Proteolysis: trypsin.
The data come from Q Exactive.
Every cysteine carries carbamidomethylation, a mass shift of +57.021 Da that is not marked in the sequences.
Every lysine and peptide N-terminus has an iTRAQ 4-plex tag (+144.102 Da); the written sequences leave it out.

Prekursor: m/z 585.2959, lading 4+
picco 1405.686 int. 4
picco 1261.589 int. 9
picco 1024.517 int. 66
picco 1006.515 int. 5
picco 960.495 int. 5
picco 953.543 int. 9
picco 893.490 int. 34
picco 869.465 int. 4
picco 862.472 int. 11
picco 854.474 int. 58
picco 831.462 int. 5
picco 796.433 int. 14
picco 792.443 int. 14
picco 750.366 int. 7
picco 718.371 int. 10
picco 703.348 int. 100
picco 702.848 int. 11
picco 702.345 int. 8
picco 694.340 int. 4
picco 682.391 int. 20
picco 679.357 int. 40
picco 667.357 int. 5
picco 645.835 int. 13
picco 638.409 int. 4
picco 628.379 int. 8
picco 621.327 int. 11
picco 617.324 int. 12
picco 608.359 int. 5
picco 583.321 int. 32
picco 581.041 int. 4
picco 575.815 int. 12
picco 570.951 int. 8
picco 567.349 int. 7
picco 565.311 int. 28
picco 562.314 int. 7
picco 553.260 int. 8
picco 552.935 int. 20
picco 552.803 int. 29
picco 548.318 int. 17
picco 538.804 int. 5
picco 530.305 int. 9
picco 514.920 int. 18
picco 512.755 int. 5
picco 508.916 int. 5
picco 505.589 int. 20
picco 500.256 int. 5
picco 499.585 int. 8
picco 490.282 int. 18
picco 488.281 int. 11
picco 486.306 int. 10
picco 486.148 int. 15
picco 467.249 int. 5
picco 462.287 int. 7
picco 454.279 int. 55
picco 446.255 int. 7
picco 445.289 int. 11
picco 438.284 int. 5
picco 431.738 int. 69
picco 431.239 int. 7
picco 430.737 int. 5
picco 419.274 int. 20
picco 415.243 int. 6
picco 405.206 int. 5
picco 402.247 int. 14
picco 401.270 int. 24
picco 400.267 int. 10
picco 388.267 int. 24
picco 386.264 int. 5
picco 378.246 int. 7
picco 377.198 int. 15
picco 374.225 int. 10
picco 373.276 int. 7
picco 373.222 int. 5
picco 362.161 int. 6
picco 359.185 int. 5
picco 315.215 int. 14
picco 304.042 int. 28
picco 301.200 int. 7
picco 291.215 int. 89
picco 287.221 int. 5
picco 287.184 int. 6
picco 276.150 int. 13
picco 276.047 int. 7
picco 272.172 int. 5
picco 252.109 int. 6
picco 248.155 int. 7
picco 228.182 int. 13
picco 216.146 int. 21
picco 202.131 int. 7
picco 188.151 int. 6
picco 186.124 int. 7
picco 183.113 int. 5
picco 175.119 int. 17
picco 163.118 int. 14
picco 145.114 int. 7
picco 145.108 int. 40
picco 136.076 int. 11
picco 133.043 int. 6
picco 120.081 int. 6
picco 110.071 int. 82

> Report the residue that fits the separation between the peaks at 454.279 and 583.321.
A gap of 129.042 fits glutamate (E), residue mass 129.043.

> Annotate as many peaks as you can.
291.215 [y1], 454.279 [y2], 583.321 [y3], 682.391 [y4], 796.433 [y5], 467.249 [y6(2+)], 202.131 [b1], 362.161 [b2], 374.225 [b4(2+)], 862.472 [b5], 431.738 [b5(2+)], 488.281 [b6(2+)], 552.803 [b7(2+)], 617.324 [b8(2+)], 645.835 [b9(2+)], 1405.686 [b10], 703.348 [b10(2+)], 514.920 [b11(3+)], 552.935 [b12(3+)], 565.311 [y3-H2O], 694.340 [b10-H2O(2+)], 581.041 [precursor-NH3(4+)], 252.109 [int HN], 110.071 [immonium H], 133.043 [immonium C(cam)], 136.076 [immonium Y], 145.108 [intact tag]

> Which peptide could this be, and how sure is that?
{"GCLKDIEEGDHNVEYK": "99%"}

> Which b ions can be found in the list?
b1, b2, b4, b5, b6, b7, b8, b9, b10, b11 and b12.

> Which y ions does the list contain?
y1, y2, y3, y4, y5 and y6.

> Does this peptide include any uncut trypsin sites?
1 altogether: after K4.